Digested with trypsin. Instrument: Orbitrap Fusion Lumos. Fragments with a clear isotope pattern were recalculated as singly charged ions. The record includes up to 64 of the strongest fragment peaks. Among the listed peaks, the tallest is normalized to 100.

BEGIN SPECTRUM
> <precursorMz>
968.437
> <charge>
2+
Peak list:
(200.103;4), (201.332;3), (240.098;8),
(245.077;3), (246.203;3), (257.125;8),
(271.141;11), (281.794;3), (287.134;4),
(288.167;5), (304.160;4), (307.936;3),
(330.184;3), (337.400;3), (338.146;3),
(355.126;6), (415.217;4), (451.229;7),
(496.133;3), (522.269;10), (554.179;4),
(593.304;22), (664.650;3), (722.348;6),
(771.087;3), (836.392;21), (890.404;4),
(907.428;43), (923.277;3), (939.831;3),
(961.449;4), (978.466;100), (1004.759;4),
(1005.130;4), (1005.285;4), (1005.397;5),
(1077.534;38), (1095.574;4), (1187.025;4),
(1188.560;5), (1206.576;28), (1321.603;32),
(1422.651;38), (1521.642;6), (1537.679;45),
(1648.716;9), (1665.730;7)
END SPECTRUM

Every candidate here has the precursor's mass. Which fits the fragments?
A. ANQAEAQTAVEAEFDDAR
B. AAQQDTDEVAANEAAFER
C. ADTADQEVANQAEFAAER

Select B (AAQQDTDEVAANEAAFER).

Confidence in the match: 99%
Ions assigned: 200.103 int AQ | 245.077 int DE | 257.125 int QQ | 271.141 b3 | 287.134 y2-17 | 304.160 y2 | 451.229 y3 | 522.269 y4 | 593.304 y5 | 722.348 y6 | 836.392 y7 | 890.404 y8-17 | 907.428 y8 | 978.466 y9 | 1077.534 y10 | 1188.560 y11-18 | 1206.576 y11 | 1321.603 y12 | 1422.651 y13 | 1537.679 y14 | 1648.716 y15-17 | 1665.730 y15